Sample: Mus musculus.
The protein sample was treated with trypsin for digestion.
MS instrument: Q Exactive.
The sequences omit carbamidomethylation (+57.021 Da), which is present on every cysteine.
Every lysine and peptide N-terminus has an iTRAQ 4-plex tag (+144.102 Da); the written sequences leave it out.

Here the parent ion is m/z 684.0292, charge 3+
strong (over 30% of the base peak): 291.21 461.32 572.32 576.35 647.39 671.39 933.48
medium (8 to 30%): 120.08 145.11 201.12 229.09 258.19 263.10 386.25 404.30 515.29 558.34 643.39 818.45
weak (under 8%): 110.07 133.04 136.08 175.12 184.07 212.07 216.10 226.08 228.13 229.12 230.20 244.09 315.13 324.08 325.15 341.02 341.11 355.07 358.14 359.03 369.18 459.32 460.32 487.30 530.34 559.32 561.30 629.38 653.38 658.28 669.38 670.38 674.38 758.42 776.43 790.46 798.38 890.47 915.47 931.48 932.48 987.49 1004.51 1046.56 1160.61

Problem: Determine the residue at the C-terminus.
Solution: It is lysine (K).

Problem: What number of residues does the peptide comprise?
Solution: 16 amino acid residues.

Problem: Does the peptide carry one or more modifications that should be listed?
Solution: Yes - deamidation on N13.

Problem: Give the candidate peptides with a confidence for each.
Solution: IQEGVFDINNEAN[Deamidated]GIK
Certainty: firm

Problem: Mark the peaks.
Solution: 291.21: y1, 404.30: y2, 461.32: y3, 576.35: y4, 647.39: y5, 776.43: y6, 890.47: y7, 1004.51: y8, 258.19: b1, 386.25: b2, 515.29: b3, 572.32: b4, 671.39: b5, 818.45: b6, 933.48: b7, 1046.56: b8, 1160.61: b9, 558.34: y4-H2O, 559.32: y4-NH3, 758.42: y6-H2O, 987.49: y8-NH3, 653.38: b5-H2O, 915.47: b7-H2O, 230.20: a1, 487.30: a3, 643.39: a5, 790.46: a6, 201.12: int(DI-CO), 216.10: int(NE-CO), 226.08: int(NE-H2O), 228.13: int(IN), 229.09: int(NN), 229.12: int(DI), 244.09: int(NE), 263.10: int(FD), 315.13: int(QEG), 358.14: int(NNE), 120.08: immonium F, 145.11: tag ion

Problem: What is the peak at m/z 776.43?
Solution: The ion at m/z 776.43 is y6, corresponding to the last 6 residues (EANGIK), charge 1+.